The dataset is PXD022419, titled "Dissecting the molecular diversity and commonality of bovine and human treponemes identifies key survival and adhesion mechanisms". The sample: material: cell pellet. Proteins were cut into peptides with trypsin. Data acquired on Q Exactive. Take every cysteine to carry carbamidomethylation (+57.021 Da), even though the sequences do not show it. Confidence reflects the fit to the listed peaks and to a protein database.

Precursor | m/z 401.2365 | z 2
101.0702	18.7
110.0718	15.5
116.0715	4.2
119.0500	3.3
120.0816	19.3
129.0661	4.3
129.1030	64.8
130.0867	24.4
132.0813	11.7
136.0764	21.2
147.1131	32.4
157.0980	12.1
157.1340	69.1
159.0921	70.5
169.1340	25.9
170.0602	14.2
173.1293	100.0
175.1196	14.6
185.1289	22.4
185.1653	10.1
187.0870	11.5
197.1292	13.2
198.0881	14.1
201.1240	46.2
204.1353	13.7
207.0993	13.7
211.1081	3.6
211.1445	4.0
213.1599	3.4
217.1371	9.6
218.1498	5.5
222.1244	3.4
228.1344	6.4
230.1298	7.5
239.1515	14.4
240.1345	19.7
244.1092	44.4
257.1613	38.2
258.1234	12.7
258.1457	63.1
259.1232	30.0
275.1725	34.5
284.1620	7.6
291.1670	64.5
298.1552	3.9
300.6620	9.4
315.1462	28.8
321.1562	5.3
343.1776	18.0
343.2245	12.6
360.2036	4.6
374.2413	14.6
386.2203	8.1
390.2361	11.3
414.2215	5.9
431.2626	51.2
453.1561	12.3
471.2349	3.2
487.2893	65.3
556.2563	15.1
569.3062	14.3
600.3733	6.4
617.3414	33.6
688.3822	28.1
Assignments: 147.1131: y1 +K | 275.1725: y2 +Q | 374.2413: y3 +V | 431.2626: y4 +G | 617.3414: y5 +W | 688.3822: y6 +A | 185.1289: b2 +IA | 129.1030: y1-H2O | 130.0867: y1-NH3 | 257.1613: y2-H2O | 258.1457: y2-NH3 | 300.6620: y5-NH3^2 | 157.1340: a2 | 315.1462: internal-AWG | 343.1776: internal-WGV | 471.2349: internal-WGVQ | 101.0702: imm Q | 159.0921: imm W
Top hit: IAWGVQK [99%]
Molecular formula: C38H60N10O9
Calculated monoisotopic mass: 800.4545 Da
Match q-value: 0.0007
Protein match: Lysine--tRNA ligase (lysS, A0AAE6IV12)
Position in protein: 344-350
Order not fixed by the main ion series: none
Another precursor seems to contribute: SLIPVSGK, 2+, precursor 400.75. Ions: 201.1240: b2 | 204.1353: y2 | 291.1670: y3 | 390.2361: y4 | 487.2893: y5 | 600.3733: y6